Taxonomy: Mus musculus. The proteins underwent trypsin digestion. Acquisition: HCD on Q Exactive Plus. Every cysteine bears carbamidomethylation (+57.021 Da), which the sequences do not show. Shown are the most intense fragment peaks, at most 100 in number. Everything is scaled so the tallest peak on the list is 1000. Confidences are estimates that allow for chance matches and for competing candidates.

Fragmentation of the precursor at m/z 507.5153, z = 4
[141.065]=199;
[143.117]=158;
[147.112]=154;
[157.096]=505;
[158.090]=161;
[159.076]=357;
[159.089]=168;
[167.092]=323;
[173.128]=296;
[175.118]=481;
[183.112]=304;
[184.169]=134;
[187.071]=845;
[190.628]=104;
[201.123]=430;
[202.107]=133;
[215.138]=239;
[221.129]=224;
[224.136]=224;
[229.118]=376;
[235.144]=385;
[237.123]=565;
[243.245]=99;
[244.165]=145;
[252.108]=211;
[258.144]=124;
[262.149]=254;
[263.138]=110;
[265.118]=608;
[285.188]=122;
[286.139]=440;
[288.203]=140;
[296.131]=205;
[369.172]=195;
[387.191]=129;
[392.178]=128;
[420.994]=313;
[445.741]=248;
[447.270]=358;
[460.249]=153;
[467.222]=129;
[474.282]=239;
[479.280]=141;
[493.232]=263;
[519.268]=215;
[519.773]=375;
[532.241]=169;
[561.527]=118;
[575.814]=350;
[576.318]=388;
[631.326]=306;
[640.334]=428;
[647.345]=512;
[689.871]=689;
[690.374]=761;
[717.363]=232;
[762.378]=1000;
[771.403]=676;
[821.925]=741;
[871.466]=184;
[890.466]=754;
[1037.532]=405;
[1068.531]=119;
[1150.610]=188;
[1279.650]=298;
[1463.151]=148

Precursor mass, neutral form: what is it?
The m/z less the proton mass (1.00728), all multiplied by 4, is 2026.032 Da.

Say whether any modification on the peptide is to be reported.
No, none to report.

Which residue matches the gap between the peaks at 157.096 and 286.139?
gap=129.043; residue=glutamate (E); residue mass=129.043

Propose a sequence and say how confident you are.
VGEVTYVELFKDAEGKSR (99%)

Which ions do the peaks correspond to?
- y1, 175.118
- y2, 262.149
- y4, 447.270
- y4(2+), 224.136
- y5, 576.318
- y6, 647.345
- y7, 762.378
- y8, 890.466
- y8(2+), 445.741
- y9, 1037.532
- y9(2+), 519.268
- y10, 1150.610
- y10(2+), 575.814
- y11, 1279.650
- y11(2+), 640.334
- y12(2+), 689.871
- y12(3+), 460.249
- y13(2+), 771.403
- y14(2+), 821.925
- y15(2+), 871.466
- b2, 157.096
- b3, 286.139
- y1-NH3, 158.090
- y11-H2O(2+), 631.326
- b13-H2O(2+), 717.363
- a3, 258.144
- internal GE-CO, 159.076
- internal VT-CO, 173.128
- internal VT-H2O, 183.112
- internal GE, 187.071
- internal VT, 201.123
- internal EV, 229.118
- internal YV-CO, 235.144
- internal TY-CO, 237.123
- internal YV, 263.138
- internal TY, 265.118
- internal YVE, 392.178
- y12(2+) 13C, 690.374